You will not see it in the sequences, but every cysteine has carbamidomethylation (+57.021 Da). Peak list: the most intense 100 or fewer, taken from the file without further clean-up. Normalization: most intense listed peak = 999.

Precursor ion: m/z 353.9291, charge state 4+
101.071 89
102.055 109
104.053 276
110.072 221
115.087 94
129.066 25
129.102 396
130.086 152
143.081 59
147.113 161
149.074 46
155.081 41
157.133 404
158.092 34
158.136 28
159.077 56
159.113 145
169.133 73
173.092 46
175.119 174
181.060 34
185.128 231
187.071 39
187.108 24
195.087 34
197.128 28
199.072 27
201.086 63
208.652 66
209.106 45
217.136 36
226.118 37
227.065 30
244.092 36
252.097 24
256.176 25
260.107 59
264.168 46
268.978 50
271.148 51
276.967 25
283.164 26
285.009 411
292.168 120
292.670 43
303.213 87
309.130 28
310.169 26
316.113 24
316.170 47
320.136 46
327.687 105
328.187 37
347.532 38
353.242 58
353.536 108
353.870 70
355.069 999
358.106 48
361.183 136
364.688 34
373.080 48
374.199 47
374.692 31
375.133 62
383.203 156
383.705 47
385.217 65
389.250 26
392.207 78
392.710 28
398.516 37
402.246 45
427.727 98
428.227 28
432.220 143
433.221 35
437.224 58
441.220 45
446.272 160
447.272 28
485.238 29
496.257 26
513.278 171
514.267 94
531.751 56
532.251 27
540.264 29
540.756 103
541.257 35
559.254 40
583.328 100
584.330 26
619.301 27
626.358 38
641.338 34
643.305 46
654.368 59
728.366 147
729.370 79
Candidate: ALMQDAEAHGNKK
Probability correct: 99%
PTMs: none; Elemental formula: C58H97N19O20S; Monoisotopic mass: 1411.6878 Da; Error: -0.4 ppm; Explained intensity: 43%; Protein match: EF-hand calcium-binding domain-containing protein 5 (EFCAB5, A4FU69); Neutral mass: 1411.687 Da
Matched peaks: 147.113 y1; 389.250 y3; 446.272 y4; 583.328 y5; 292.168 y5^2+; 654.368 y6; 327.687 y6^2+; 392.207 y7^2+; 427.727 y8^2+; 485.238 y9^2+; 185.128 b2; 316.170 b3; 559.254 b5; 129.102 y1-18; 130.086 y1-17; 383.203 y7-18^2+; 540.264 y10-18^2+; 540.756 y10-17^2+; 157.133 a2; 309.130 int(HGN); 316.113 int(DAE); 375.133 int(MQD); 437.224 int(HGNK); 101.071 immonium Q; 102.055 immonium E; 104.053 immonium M; 110.072 immonium H; 158.136 a2 M+1; 292.670 y5^2+ M+1; 328.187 y6^2+ M+1; 383.705 y7-18^2+ M+1; 392.710 y7^2+ M+1; 428.227 y8^2+ M+1; 447.272 y4 M+1; 541.257 y10-17^2+ M+1; 584.330 y5 M+1

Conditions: The sample is from Homo sapiens. Sample conditions: material: ejaculated spermatozoa. Cleavage enzyme: trypsin. The peptide ions were fragmented by HCD.